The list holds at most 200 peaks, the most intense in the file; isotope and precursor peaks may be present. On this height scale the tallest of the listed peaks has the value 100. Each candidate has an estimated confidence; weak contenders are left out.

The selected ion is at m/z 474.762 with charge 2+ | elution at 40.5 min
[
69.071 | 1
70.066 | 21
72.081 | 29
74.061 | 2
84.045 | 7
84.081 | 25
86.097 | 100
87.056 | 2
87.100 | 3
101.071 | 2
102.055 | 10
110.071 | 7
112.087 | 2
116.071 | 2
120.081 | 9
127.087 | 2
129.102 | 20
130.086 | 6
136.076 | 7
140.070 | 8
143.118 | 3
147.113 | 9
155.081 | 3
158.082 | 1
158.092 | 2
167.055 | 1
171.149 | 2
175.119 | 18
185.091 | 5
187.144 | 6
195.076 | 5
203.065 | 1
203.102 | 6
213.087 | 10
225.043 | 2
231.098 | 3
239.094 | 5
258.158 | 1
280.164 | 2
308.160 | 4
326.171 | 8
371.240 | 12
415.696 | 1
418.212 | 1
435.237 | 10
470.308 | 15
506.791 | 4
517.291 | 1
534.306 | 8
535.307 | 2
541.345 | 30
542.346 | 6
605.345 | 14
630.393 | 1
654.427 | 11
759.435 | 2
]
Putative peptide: ETIAVIM[Oxidation]R - 0.99
Calculated mass: 947.5110 Da
Explained intensity: 65%
Bond coverage: 5 of 7
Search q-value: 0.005
Order not shown by the fragments: E1-T2, I6-M7
Peak assignments:
72.08,V immonium
74.06,T immonium
84.05,E-H2O immonium
86.10,L/I immonium
87.10,L/I immonium iso1
102.06,a1
112.09,R-NH3 immonium
158.09,y1-NH3
175.12,y1
203.10,a2
213.09,b2-H2O
231.10,b2
258.16,y2-CH4SO
326.17,b3-H2O
371.24,y3-CH4SO
418.21,y3-NH3
435.24,y3
470.31,y4-CH4SO
534.31,y4
535.31,y4 iso1
541.35,y5-CH4SO
542.35,y5-CH4SO iso1
605.35,y5
654.43,y6-CH4SO

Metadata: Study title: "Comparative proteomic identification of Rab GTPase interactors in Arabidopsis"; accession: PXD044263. Sample source (organism): Arabidopsis thaliana. The study sought candidate interactors of post-Golgi Rab GTPases in Arabidopsis roots. GFP-tagged RAB-A5c, RAB-A2a and RAB-G3f were pulled down with anti-GFP beads from crosslinked microsomes, with untagged wild-type Col-0 plants as control, about three replicates per line. Interactor lists were ranked by comparing the proteomes. The sample: strain: Col-0; material: roots; treatment: naphthyl acetic acid; dose: 5 µM; time: 3 days after treatment (17 days growth); medium: 0.3x Murashige and Skoog, 1% sucrose, liquid; extract: anti-GFP co-immunoprecipitation of crosslinked microsomes. Protease used: trypsin. The peptides were measured on Q Exactive.